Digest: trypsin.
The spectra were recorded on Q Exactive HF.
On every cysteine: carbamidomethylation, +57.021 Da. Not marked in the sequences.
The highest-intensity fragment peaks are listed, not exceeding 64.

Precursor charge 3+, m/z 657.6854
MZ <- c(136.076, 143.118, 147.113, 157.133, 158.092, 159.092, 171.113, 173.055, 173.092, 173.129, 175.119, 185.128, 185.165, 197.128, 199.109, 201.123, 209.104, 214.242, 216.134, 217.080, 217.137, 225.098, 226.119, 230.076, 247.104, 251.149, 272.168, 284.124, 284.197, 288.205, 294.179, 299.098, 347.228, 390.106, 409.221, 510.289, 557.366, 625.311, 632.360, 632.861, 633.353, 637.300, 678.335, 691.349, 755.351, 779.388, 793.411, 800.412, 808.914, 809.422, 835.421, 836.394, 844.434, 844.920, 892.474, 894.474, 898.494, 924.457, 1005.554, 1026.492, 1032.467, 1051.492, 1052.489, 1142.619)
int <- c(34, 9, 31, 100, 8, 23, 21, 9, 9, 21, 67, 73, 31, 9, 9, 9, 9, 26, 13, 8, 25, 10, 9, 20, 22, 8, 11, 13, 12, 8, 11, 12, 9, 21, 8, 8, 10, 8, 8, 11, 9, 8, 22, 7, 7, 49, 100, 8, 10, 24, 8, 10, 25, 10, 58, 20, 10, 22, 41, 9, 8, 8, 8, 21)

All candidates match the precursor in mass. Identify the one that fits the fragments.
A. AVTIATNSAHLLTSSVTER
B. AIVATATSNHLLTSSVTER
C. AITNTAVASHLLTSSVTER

Best fit: B

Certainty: 0.90
Annotated peaks:
  157.133 a2
  185.128 b2
  175.119 y1
  892.474 y8
  779.388 y7
  1005.554 y9
  844.434 y16^2+
  678.335 y6
  1142.619 y10
  284.197 b3
  808.914 y15^2+
  835.421 y16-18^2+
  158.092 y1-17